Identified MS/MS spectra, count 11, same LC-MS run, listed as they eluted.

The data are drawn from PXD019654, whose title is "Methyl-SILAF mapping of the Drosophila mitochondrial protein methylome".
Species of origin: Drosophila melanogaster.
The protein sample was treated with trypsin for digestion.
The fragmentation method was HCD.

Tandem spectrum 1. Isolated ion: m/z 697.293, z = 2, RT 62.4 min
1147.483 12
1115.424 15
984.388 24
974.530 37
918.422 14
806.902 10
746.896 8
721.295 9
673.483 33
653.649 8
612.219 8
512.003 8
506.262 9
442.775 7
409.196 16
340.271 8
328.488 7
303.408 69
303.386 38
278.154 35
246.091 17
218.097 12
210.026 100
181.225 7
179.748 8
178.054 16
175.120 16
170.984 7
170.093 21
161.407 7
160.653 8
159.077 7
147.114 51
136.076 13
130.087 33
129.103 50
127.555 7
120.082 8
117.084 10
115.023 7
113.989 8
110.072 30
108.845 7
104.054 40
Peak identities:
147.114,y1 +K
278.154,y2 +M
409.196,y3 +M
918.422,y8
1147.483,y10 +ND
246.091,b2 +NM
612.219,b5 +NDH
984.388,b9
1115.424,b10 +M
129.103,y1-H2O
130.087,y1-NH3
218.097,a2
104.054,imm. M
110.072,imm. H
Putative peptide: NMNDHEATAMMK as its M+1 isotope
Estimated confidence: confident, 99%
Explained intensity: 41% | Bond coverage: 6 of 11 | Protein's organism: Drosophila melanogaster

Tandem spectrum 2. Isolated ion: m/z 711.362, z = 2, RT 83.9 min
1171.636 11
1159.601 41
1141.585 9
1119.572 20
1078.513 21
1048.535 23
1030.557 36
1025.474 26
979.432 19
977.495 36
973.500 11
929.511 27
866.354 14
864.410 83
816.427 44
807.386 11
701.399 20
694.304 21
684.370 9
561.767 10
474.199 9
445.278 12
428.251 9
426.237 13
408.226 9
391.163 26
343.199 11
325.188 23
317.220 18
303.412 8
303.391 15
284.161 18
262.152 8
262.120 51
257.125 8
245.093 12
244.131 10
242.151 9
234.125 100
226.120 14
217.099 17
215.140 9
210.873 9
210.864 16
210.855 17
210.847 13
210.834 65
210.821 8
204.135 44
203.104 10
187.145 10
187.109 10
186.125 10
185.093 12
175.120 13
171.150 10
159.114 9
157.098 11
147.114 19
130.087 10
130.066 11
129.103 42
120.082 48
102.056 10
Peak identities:
147.114,y1 +K
204.135,y2 +G
317.220,y3 +L
445.278,y4 +Q
701.399,y6 +QQ
816.427,y7 +D
929.511,y8 +L
1030.557,y9 +T
1159.601,y10 +E
262.120,b2 +NF
391.163,b3 +E
129.103,y1-H2O
130.087,y1-NH3
186.125,y2-H2O
187.109,y2-NH3
428.251,y4-NH3
684.370,y6-NH3
1141.585,y10-H2O
245.093,b2-NH3
474.199,b4-H2O
234.125,a2
187.145,int(TL-CO)
215.140,int(TL)
242.151,int(QL)
257.125,int(QQ)
102.056,imm. E
120.082,imm. F
Putative peptide: NFETLDQQQLGK as its M+1 isotope
Estimated confidence: confident, 99%
Explained intensity: 50% | Bond coverage: 9 of 11 | Protein's organism: Drosophila melanogaster

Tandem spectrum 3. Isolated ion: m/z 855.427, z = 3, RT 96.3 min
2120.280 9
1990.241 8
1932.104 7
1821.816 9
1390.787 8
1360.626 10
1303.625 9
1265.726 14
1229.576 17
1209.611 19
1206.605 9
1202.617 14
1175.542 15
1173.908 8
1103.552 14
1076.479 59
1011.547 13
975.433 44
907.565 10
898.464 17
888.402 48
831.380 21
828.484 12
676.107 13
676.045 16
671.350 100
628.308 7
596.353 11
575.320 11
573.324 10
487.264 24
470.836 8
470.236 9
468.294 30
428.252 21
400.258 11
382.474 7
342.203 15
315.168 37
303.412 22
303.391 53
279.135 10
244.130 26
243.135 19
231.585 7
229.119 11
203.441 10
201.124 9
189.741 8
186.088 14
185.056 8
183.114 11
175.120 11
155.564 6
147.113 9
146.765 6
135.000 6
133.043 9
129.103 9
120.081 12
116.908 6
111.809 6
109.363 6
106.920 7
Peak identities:
175.120,y1 +R
487.264,y5
671.350,y7 +PS
831.380,y8 +C(cam)
888.402,y9 +G
975.433,y10 +S
1076.479,y11 +T
1175.542,y12 +V
1360.626,y14 +GQ
244.130,b3 +SGV
315.168,b4 +A
428.252,b5 +I
575.320,b6 +F
1103.552,b11
1202.617,b12 +V
470.236,y5-NH3
279.135,y6-NH3++
400.258,a5
183.114,int(VT-H2O)
186.088,int(QG)
201.124,int(VT)
120.081,imm. F
133.043,imm. C(cam)
Putative peptide: SGVAIFSQGQQVGQVTSGC(cam)PSPSAGR as its M+2 isotope
Estimated confidence: confident, 99%
Explained intensity: 53% | Bond coverage: 14 of 25 | Protein's organism: Drosophila melanogaster

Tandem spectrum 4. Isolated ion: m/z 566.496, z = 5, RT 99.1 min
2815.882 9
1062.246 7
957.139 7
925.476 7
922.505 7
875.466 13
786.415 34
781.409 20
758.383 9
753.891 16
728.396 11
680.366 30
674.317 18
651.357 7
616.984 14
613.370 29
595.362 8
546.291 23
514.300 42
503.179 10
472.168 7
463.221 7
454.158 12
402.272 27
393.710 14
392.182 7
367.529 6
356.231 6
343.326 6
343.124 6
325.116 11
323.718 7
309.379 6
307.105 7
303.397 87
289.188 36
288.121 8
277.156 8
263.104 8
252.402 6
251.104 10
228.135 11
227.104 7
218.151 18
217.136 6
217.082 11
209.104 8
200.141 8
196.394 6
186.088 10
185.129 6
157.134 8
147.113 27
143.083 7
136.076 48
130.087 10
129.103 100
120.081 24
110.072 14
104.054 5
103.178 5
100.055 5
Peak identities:
147.113,y1 +K
218.151,y2 +A
289.188,y3 +A
402.272,y4 +L
680.366,y6 +DY
781.409,y7 +T
786.415,y15++
613.370,b6
753.891,b13++
616.984,b17+++
129.103,y1-H2O
130.087,y1-NH3
200.141,y2-H2O
595.362,b6-H2O
356.231,int(LKN)
392.182,int(DYL)
463.221,int(DYLA)
110.072,imm. H
136.076,imm. Y
Putative peptide: SGLKNLKPEEC(cam)LHIGDGPTTDYLAAK as its M+1 isotope
Estimated confidence: fairly confident, 90%
Explained intensity: 48% | Bond coverage: 10 of 25 | Protein's organism: Drosophila melanogaster

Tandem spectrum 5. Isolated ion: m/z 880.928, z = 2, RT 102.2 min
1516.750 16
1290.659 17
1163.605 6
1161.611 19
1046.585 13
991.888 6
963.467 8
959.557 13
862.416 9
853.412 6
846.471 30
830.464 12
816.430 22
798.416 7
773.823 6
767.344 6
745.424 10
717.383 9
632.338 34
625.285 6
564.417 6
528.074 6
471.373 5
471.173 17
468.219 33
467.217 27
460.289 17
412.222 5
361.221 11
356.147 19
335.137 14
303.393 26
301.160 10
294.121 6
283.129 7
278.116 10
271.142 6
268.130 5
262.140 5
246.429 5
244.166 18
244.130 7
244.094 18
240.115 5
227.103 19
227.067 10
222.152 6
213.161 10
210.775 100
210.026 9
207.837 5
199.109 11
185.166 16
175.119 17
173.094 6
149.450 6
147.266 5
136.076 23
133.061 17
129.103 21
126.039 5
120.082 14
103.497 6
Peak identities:
175.119,y1 +R
361.221,y3 +SV
460.289,y4 +V
632.338,y6 +GD
745.424,y7 +I
846.471,y8 +T
959.557,y9 +L
1046.585,y10 +S
1161.611,y11 +D
1290.659,y12 +E
1516.750,y14 +PE
244.094,b2 +DQ
227.067,b2-NH3
356.147,int(PEE)
471.173,int(PEED)
Putative peptide: DQPEEDSLTIGDVSVR as its M+1 isotope
Estimated confidence: confident, 99%
Explained intensity: 31% | Bond coverage: 11 of 15 | Protein's organism: Drosophila melanogaster

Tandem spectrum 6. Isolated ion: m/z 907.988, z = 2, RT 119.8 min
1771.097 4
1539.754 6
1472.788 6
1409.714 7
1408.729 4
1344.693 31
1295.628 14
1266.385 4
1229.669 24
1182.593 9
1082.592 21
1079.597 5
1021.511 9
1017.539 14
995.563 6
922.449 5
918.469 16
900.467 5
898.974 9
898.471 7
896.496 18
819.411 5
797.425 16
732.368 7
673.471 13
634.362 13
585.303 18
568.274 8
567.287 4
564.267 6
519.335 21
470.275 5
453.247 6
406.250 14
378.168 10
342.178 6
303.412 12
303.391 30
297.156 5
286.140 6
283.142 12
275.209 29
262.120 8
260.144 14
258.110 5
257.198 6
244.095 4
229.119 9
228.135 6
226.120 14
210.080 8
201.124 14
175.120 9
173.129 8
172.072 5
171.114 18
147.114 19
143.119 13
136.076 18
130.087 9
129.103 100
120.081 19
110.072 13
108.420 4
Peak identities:
147.114,y1 +K
275.209,y2 +K
406.250,y3 +M
519.335,y4 +L
634.362,y5 +D
797.425,y6 +Y
896.496,y7 +V
995.563,y8 +V
1082.592,y9 +S
1229.669,y10 +F
1344.693,y11 +D
1472.788,y12 +K
171.114,b2 +GL
228.135,b3 +G
342.178,b4 +N
470.275,b5 +K
585.303,b6 +D
732.368,b7 +F
819.411,b8 +S
918.469,b9 +V
1017.539,b10 +V
1295.628,b12 +YD
1408.729,b13 +L
1539.754,b14 +M
129.103,y1-H2O
130.087,y1-NH3
257.198,y2-H2O
453.247,b5-NH3
567.287,b6-H2O
568.274,b6-NH3
900.467,b9-H2O
143.119,a2
898.471,parent-H2O++
898.974,parent-NH3++
172.072,int(GN)
201.124,int(DL-CO)
229.119,int(DL)
260.144,int(MK)
378.168,int(VYD)
120.081,imm. F
136.076,imm. Y
Putative peptide: GLGNKDFSVVYDLMKK as its M+1 isotope
Estimated confidence: confident, 99%
Explained intensity: 75% | Bond coverage: 14 of 15

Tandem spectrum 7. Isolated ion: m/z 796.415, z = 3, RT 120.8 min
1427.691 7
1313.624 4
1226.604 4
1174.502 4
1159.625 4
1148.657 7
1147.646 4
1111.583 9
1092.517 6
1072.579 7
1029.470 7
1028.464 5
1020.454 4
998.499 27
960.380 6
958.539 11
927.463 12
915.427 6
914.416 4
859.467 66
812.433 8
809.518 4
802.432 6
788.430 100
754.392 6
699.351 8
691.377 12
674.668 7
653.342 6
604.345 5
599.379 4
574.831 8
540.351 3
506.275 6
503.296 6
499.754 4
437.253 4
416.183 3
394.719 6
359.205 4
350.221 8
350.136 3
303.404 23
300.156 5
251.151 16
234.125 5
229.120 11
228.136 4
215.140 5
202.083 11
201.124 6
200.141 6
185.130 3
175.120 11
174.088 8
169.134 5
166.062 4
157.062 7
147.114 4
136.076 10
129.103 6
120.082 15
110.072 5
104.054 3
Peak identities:
175.120,y1 +R
503.296,y5
604.345,y6 +T
691.377,y7 +S
788.430,y8 +P
394.719,y8++
859.467,y9 +A
958.539,y10 +V
1072.579,y11 +N
251.151,b2 +IH
350.221,b3 +V
437.253,b4 +S
699.351,b6 +FD
812.433,b7 +I
927.463,b8 +D
998.499,b9 +A
499.754,b9++
1111.583,b10 +L
1226.604,b11 +D
1427.691,b13 +SN
174.088,int(SN-CO)
185.130,int(AL)
201.124,int(DI-CO)
202.083,int(SN)
229.120,int(DI)
300.156,int(IDA)
350.136,int(SFD)
416.183,int(DSNV)
110.072,imm. H
120.082,imm. F
Putative peptide: IHVSFDIDALDSNVAPSTGTAVR as its M+2 isotope
Estimated confidence: confident, 99%
Explained intensity: 68% | Bond coverage: 17 of 22 | Protein's organism: Drosophila melanogaster

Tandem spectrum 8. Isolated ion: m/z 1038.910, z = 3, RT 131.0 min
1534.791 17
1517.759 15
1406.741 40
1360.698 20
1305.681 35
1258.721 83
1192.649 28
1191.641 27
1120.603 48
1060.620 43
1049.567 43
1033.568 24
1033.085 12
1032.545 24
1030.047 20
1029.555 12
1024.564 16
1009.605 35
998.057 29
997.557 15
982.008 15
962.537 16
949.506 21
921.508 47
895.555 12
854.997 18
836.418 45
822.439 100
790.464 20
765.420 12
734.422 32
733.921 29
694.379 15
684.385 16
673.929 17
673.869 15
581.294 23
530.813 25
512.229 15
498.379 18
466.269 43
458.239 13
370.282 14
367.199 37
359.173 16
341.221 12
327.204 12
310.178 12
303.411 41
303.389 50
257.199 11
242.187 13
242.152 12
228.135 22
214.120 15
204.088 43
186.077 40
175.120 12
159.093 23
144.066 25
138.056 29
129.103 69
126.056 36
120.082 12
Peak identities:
310.178,y2 +YK
367.199,y3 +G
466.269,y4 +V
581.294,y5 +D
694.379,y6 +L
765.420,y7 +A
822.439,y8 +G
921.508,y9 +V
1049.567,y10 +Q
1120.603,y11 +A
1191.641,y12 +A
1305.681,y13 +N
1406.741,y14 +T
1534.791,y15 +Q
242.187,b2 +KL
370.282,b3 +K
498.379,b4 +K
895.555,b7 +PNW
1009.605,b8 +N
684.385,b11++ +PFN
733.921,b12++ +V
790.464,b13++ +L
997.557,b17++
1033.085,b18++ +A
129.103,y1-H2O
1517.759,y15-NH3
1024.564,b18-NH3++
214.120,int(NV)
228.135,int(QV)
242.152,int(LQ)
257.199,int(KK)
327.204,int(NVL)
341.221,int(VLQ)
359.173,int(NPF)
458.239,int(PFNV)
512.229,int(PNWN)
120.082,imm. F
159.093,imm. W
734.422,b12++ isotope
998.057,b17++ isotope
1192.649,y12 isotope
Putative peptide: KLKKPNWNPFNVLQTNAAQVGALDVGYK as its M+1 isotope
Estimated confidence: confident, 98%
Explained intensity: 61% | Bond coverage: 21 of 27

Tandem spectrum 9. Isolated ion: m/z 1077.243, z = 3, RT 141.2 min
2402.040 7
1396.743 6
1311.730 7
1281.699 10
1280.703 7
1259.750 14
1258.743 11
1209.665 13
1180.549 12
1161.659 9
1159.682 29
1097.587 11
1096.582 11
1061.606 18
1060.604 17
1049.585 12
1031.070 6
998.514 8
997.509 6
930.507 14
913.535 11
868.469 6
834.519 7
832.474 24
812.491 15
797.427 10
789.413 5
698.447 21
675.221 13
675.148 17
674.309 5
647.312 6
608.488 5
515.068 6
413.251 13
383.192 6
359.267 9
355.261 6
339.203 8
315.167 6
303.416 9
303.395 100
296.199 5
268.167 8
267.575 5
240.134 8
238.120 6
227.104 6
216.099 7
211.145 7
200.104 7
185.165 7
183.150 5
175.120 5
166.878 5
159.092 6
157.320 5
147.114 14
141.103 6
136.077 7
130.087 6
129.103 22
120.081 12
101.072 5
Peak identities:
147.114,y1 +K
359.267,y3 +IV
698.447,y6 +PLE
812.491,y7 +N
913.535,y8 +T
1060.604,y9 +F
1159.682,y10 +V
1258.743,y11 +V
413.251,b4
797.427,b7 +PTW
868.469,b8 +A
997.509,b9 +E
1096.582,b10 +V
1209.665,b11 +L
1280.703,b12 +A
129.103,y1-H2O
130.087,y1-NH3
200.104,int(AGA)
216.099,int(GAS)
315.167,int(SQV)
101.072,imm. Q
120.081,imm. F
159.092,imm. W
998.514,b9 isotope
1061.606,y9 isotope
1097.587,b10 isotope
1259.750,y11 isotope
1281.699,b12 isotope
Putative peptide: KGNIPTWAEVLAGGC(cam)AGASQVVFTNPLEIVK as its M+3 isotope
Estimated confidence: fairly confident, 95%
Explained intensity: 46% | Bond coverage: 15 of 30

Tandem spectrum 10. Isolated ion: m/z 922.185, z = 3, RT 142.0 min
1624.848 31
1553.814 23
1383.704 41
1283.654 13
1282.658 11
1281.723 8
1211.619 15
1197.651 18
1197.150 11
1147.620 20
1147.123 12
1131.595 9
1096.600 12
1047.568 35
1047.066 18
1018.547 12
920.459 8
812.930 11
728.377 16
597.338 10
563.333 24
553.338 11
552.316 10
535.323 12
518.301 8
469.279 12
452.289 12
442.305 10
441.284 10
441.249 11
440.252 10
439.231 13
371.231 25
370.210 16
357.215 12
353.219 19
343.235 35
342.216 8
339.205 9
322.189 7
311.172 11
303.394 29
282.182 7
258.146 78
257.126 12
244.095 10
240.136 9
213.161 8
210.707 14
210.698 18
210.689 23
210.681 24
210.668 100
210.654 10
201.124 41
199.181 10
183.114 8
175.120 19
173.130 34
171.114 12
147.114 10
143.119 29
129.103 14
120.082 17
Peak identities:
175.120,y1 +R
322.189,y2 +F
563.333,y4 +QL
920.459,y7 +NQD
1211.619,y9 +YK
1282.658,y10 +A
1383.704,y11 +T
1553.814,y13 +GI
1624.848,y14 +A
812.930,y14++
1018.547,y19++
1047.066,y20++ +G
1096.600,y21++ +V
1147.123,y22++ +T
201.124,b2 +SL
258.146,b3 +G
371.231,b4 +I
183.114,b2-H2O
240.136,b3-H2O
353.219,b4-H2O
452.289,b5-H2O
553.338,b6-H2O
173.130,a2
343.235,a4
143.119,int(LG-CO)
171.114,int(LG)
213.161,int(IV)
244.095,int(QD)
257.126,int(GGAA)
357.215,int(VTVG)
120.082,imm. F
1047.568,y20++ isotope
1147.620,y22++ isotope
1283.654,y10 isotope
Putative peptide: SLGIVTVGGAALVAGITAYKNQDQLFR as its M+2 isotope
Estimated confidence: confident, 99%
Explained intensity: 59% | Bond coverage: 16 of 26 | Protein's organism: Drosophila melanogaster

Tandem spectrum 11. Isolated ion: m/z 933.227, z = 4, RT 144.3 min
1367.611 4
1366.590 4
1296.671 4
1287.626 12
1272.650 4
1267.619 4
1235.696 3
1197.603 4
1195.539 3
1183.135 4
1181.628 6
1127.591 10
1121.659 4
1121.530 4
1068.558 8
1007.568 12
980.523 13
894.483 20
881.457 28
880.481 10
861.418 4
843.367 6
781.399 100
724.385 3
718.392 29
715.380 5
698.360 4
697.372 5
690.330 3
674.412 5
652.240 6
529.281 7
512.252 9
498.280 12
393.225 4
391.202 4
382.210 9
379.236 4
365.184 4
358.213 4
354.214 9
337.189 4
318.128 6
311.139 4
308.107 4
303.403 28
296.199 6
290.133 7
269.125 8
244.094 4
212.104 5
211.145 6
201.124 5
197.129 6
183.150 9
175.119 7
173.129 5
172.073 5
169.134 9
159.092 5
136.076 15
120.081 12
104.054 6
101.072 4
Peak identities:
175.119,y1 +R
498.280,y4 +HVS
781.399,y7 +PAD
391.202,y7++
894.483,y8 +I
1007.568,y9 +L
1181.628,y21++
172.073,b2 +GN
269.125,b3 +P
382.210,b4 +L
529.281,b5 +F
715.380,b7 +SV
1121.530,b10 +YDQ
365.184,b4-NH3
512.252,b5-NH3
697.372,b7-H2O
698.360,b7-NH3
861.418,b8-NH3
354.214,a4
169.134,int(PV-CO)
173.129,int(VT-CO)
183.150,int(PL-CO)
197.129,int(PV)
201.124,int(VT)
211.145,int(PL)
212.104,int(NP)
244.094,int(DQ)
296.199,int(PVV)
358.213,int(PLF)
101.072,imm. Q
104.054,imm. M
120.081,imm. F
136.076,imm. Y
Putative peptide: GNPLFSVYDQMNPVVTVQQNFDNLLIPADHVSR as its M+2 isotope
Estimated confidence: fairly confident, 85%
Explained intensity: 58% | Bond coverage: 12 of 32 | Protein's organism: Drosophila melanogaster